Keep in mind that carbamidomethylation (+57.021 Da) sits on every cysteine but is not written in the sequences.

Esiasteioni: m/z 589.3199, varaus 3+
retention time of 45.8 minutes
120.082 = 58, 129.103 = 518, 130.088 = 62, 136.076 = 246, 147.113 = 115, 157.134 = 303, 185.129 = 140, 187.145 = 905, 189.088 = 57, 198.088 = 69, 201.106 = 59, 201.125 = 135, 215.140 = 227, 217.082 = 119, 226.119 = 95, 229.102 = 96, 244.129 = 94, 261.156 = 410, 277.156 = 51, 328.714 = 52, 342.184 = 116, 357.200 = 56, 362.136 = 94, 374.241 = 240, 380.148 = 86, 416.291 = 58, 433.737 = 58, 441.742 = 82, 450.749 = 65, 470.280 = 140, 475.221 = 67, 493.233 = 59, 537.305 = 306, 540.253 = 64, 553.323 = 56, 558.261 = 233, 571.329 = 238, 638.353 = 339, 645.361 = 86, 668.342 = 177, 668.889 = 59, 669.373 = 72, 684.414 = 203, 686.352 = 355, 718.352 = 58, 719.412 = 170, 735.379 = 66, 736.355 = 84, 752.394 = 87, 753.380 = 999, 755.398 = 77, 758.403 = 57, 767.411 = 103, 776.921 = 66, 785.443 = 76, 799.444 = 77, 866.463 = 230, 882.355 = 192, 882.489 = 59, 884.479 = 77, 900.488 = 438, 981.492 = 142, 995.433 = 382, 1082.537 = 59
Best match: TIKPMLTDLN[+0.9840]TYLNK
Certainty: 0.99
Precursor error: +2.7 ppm
Share of listed intensity explained: 69%
Cleavages seen: 11 of 14
Organism: Homo sapiens
Order not fixed by the main ion series: T1-I2, K3-M5
Fragment annotation: {"y6": 753.380, "a2": 187.145, "y1-H2O": 129.103, "b8": 900.488, "y2": 261.156, "y5": 638.353, "y4": 537.305, "Y immonium": 136.076, "y3": 374.241, "b5": 571.329, "internal-PMLTD": 558.261, "y7": 866.463, "b2": 215.140, "b6": 684.414, "y8": 981.492, "internal-IKPM": 470.280, "internal-TD": 217.082, "internal-PML": 342.184, "y1": 147.113, "y13-H2O 2+": 767.411, "internal-PM": 229.102, "y2-NH3": 244.129, "internal-N[+0.9840]TY-H2O": 362.136, "internal-N[+0.9840]TY": 380.148, "y6-NH3": 736.355, "b8-H2O 2+": 441.742, "b8 2+": 450.749, "y1-NH3": 130.088, "y9": 1082.537, "internal-PM-CO": 201.106, "internal-LN[+0.9840]TY": 493.233, "y7 2+": 433.737, "internal-TD-CO": 189.088, "b5-H2O": 553.323, "internal-YL": 277.156}

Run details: Species: Homo sapiens. Peptides were produced with trypsin as the protease. For these spectra the fragmentation method was HCD.